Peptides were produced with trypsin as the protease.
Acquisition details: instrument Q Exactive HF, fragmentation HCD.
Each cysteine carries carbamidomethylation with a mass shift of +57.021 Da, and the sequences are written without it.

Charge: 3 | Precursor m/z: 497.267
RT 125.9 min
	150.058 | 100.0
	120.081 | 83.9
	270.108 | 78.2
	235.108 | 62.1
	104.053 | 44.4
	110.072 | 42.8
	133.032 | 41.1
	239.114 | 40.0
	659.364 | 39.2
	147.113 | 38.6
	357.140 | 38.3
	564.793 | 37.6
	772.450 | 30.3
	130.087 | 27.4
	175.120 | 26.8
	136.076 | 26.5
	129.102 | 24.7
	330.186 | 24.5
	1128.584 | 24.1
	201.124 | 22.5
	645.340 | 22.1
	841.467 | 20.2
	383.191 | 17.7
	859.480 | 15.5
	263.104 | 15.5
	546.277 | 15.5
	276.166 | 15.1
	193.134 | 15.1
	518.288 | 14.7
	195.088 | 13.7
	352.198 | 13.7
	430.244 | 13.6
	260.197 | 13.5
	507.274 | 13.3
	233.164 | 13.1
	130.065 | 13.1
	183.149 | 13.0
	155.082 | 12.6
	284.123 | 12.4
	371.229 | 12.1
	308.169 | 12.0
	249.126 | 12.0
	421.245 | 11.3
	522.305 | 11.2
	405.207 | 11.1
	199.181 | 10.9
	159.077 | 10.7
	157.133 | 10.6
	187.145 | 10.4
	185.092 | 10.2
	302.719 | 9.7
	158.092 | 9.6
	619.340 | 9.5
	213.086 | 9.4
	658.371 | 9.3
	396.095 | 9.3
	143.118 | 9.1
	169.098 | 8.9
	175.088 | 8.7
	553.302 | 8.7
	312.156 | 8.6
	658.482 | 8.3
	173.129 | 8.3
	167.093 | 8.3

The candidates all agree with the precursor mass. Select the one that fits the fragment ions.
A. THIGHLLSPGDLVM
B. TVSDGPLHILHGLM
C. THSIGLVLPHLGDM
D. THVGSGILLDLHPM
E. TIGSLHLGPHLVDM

(A)

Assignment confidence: very high
Labelled peaks:
* 150.058 = y1+
* 270.108 = int. PGD
* 104.053 = M immonium
* 110.072 = H immonium
* 239.114 = b2+
* 659.364 = b6+
* 357.140 = int. SPGD
* 564.793 = b11++
* 772.450 = b7+
* 330.186 = b6++
* 1128.584 = b11+
* 841.467 = b8-H2O+
* 383.191 = int. PGDL
* 859.480 = b8+
* 546.277 = b5+
* 352.198 = b3+
* 430.244 = b8++
* 507.274 = b10++
* 308.169 = int. HIG
* 249.126 = y2+
* 421.245 = b8-H2O++